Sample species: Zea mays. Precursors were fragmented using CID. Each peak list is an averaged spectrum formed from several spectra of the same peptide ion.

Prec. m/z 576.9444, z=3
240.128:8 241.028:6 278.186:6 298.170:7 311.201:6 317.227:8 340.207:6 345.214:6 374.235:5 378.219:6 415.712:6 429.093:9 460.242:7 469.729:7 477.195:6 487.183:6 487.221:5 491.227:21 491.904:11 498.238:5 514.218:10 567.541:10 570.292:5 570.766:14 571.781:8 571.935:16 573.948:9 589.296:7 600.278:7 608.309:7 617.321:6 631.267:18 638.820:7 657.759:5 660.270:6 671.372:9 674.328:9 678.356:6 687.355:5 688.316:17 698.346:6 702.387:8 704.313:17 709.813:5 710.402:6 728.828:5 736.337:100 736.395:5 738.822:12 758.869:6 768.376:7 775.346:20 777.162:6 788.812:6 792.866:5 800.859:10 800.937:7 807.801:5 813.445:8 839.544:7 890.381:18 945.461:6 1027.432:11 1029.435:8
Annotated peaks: y3 +VAR at 345.214, y4 +D at 460.242, y5 +E at 589.296, y6 +D at 704.313, y7 +A at 775.346, y8 +D at 890.381, y9 +H at 1027.432, y9^2 at 514.218, y11^2 +SF at 631.267, y13^2 +PI at 736.337, y13^3 at 491.227, y14^2 +E at 800.859, b6 at 702.387, b10^2 at 570.766, b2-H2O at 240.128, internal PIS at 298.170, internal SFHD at 487.183
Assignment: KEPISFHDADEDVAR, high
Mods: none
Elemental formula: C74H113N21O27
Monoisotopic mass: 1727.8115 Da
Explained intensity: 46%
Bonds covered: 10 of 14